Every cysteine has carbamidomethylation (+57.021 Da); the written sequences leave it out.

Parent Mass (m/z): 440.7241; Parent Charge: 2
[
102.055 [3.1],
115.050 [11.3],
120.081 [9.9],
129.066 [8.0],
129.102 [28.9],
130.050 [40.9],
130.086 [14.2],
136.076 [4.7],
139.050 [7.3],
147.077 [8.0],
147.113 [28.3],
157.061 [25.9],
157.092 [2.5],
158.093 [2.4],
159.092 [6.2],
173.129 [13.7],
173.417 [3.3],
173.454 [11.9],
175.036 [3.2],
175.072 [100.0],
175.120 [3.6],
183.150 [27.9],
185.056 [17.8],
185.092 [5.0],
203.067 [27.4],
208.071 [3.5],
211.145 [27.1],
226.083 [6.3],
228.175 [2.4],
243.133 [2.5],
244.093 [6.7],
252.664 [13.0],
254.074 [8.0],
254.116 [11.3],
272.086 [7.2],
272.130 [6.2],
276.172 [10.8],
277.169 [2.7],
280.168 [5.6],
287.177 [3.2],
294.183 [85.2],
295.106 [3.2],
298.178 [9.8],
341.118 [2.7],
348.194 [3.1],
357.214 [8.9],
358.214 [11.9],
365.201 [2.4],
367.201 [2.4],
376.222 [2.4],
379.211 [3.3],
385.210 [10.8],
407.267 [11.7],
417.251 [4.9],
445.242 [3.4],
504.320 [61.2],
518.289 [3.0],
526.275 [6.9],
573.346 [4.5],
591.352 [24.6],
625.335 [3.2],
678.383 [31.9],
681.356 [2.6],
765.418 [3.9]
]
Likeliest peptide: DSSSPIFK - very high
Precursor mass error: -0.2 ppm
Share of listed intensity explained: 69%
Backbone bonds with an ion: 7 of 7
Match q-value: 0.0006
Protein: Outer membrane autotransporter barrel domain protein (HMPREF0397_1639, D5REK4)
Residues the ladder does not order: none
Peak annotations: {"120.08": "Imm-F", "129.10": "y1-H2O+", "130.09": "y1-NH3+", "147.11": "y1+", "175.07": "a2+", "183.15": "internal-PI-CO", "185.06": "b2-H2O+", "185.09": "internal-SP", "203.07": "b2+", "211.15": "internal-PI", "252.66": "y4++", "272.09": "b3-H2O+", "276.17": "y2-H2O+", "280.17": "internal-SPI-H2O", "287.18": "y5-H2O++", "294.18": "y2+", "298.18": "internal-SPI", "358.21": "internal-PIF", "385.21": "internal-SSPI", "407.27": "y3+", "504.32": "y4+", "573.35": "y5-H2O+", "591.35": "y5+", "678.38": "y6+", "765.42": "y7+"}

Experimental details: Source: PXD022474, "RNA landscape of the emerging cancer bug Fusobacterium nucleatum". Organism: Fusobacterium nucleatum subsp. nucleatum ATCC 23726. Digestion protease: trypsin. Instrument: Orbitrap Fusion, HCD.